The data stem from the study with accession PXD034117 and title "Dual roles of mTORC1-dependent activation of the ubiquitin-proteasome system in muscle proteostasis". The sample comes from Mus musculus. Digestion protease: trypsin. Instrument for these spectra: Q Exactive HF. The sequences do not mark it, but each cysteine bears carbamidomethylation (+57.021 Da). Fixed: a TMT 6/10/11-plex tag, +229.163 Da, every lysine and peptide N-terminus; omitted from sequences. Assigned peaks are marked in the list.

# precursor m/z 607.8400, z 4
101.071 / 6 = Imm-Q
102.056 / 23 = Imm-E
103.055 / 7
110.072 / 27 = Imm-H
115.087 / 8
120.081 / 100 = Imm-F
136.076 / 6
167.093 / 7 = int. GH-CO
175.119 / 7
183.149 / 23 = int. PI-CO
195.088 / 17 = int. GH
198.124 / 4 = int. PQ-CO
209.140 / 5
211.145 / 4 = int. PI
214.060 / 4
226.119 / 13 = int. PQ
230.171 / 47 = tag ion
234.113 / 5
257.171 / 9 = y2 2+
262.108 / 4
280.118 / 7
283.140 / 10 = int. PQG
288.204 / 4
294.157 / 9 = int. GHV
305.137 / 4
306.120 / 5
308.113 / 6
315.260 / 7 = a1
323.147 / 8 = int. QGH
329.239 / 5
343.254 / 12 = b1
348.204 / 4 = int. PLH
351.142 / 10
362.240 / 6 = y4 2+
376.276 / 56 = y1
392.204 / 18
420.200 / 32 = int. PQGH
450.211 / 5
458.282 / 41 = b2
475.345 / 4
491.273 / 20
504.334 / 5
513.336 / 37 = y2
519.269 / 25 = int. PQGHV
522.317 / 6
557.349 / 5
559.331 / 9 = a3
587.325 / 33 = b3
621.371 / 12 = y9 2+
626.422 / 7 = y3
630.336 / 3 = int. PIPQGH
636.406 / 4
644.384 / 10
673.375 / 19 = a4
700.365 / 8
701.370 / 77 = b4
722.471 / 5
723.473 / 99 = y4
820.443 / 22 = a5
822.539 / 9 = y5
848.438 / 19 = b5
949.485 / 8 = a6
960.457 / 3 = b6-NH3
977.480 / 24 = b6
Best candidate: LDENFEPIPQGHVPLHK
Conf.: 99%
Elemental formula: C106[13C]8H176N26[15N]2O30
Calculated monoisotopic mass: 2427.3316 Da
Matched intensity: 83%
Bonds covered: 12 of 16
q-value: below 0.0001